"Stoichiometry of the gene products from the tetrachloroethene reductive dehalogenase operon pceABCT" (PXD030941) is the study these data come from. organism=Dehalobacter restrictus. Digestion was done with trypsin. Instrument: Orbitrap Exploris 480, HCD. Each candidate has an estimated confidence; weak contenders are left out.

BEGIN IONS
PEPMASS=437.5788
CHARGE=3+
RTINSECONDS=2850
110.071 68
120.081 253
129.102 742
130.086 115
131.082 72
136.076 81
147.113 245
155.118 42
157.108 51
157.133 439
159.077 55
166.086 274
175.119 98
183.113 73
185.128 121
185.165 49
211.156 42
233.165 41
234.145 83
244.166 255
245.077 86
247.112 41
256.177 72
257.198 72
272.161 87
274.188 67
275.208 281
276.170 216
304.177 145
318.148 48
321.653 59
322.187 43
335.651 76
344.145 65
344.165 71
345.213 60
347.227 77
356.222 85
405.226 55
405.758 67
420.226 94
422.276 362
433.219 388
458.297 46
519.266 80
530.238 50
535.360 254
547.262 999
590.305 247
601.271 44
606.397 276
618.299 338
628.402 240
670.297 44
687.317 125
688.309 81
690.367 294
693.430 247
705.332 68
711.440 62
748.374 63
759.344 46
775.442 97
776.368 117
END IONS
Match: RFENASALFKK (secure, 99%)
Mods: none | Molecular formula: C60H95N17O16 | Calculated monoisotopic mass: 1309.7143 Da | Mass error: +0.2 ppm | Share of listed intensity explained: 70% | Bond coverage: 9 of 10 | From protein: M24 family metallopeptidase (GQ588_06830, A0A857DHJ2) | Protein positions: 111-121 | Observed mass: 1309.715 Da | Order not fixed by the main ion series: R1-F2
What each peak is:
- 147.113: y1
- 275.208: y2
- 422.276: y3
- 535.360: y4
- 606.397: y5
- 693.430: y6
- 304.177: b2
- 433.219: b3
- 547.262: b4
- 618.299: b5
- 705.332: b6
- 776.368: b7
- 129.102: y1-H2O
- 130.086: y1-NH3
- 257.198: y2-H2O
- 530.238: b4-NH3
- 601.271: b5-NH3
- 687.317: b6-H2O
- 688.309: b6-NH3
- 344.165: b6-H2O^2
- 759.344: b7-NH3
- 405.226: a3
- 519.266: a4
- 590.305: a5
- 748.374: a7
- 131.082: internal AS-CO
- 157.133: internal AL-CO
- 159.077: internal AS
- 185.128: internal AL
- 272.161: internal SAL
- 276.170: internal FK
- 120.081: immonium F